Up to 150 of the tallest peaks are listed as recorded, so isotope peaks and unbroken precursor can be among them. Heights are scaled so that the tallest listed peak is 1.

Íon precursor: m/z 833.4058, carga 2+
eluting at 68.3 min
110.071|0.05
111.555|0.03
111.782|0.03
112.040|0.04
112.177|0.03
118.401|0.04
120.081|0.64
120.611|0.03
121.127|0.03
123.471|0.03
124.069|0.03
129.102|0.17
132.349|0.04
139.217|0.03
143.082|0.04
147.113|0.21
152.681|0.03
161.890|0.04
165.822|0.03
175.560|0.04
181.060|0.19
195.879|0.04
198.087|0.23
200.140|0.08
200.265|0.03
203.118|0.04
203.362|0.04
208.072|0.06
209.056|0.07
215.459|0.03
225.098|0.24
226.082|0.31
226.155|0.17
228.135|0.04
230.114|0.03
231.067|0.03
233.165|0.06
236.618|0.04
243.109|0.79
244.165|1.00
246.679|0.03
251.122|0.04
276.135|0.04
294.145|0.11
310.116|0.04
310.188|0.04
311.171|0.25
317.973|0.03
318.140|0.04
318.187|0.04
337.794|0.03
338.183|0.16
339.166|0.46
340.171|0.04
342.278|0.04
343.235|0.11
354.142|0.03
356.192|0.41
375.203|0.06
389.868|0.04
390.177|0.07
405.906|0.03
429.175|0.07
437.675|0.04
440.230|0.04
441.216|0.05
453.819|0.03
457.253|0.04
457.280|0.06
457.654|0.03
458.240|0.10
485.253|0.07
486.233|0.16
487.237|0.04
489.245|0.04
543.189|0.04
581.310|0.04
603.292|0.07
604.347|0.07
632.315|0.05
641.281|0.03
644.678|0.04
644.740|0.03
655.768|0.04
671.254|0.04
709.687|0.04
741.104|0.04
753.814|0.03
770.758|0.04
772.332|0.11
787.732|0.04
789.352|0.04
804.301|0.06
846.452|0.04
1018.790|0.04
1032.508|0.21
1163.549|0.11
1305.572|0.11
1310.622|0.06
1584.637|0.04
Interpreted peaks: 147.113 -> y1, 244.165 -> y2, 343.235 -> y3, 457.280 -> y4, 604.347 -> y5, 846.452 -> y7, 1032.508 -> y9, 1163.549 -> y10, 1310.622 -> y11, 243.109 -> b2, 356.192 -> b3, 129.102 -> y1-H2O, 226.155 -> y2-H2O, 225.098 -> b2-H2O, 226.082 -> b2-NH3, 338.183 -> b3-H2O, 339.166 -> b3-NH3, 485.253 -> b4-H2O, 486.233 -> b4-NH3, 1305.572 -> b11-H2O, 200.140 -> internal NL-CO, 228.135 -> internal NL, 276.135 -> internal QF, 311.171 -> internal NVP, 375.203 -> internal NLF, 390.177 -> internal NQF, 429.175 -> internal GENQ, 458.240 -> internal FNVP, 489.245 -> internal QFNV, 120.081 -> imm F, 340.171 -> b3-NH3 isotope, 487.237 -> b4-NH3 isotope
Possible peptides:
#1 QNLFMGENQFNVPK | 99%
PTMs: none; Elemental formula: C74H112N20O22S; Calculated mass: 1664.7981 Da; Matched intensity: 67%; Backbone bonds with an ion: 10 of 13; Organism: Homo sapiens; Observed mass: 1664.797 Da

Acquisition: The sample under study is from Homo sapiens. Sample conditions: clinical group: histologically normal; time: adult; material: liver; extract: basic reversed-phase peptide fractionation; method: basic reversed-phase fractionation, LTQ Orbitrap Elite; fraction: 21. Proteins were proteolysed with trypsin. Note that fragmentation was by HCD.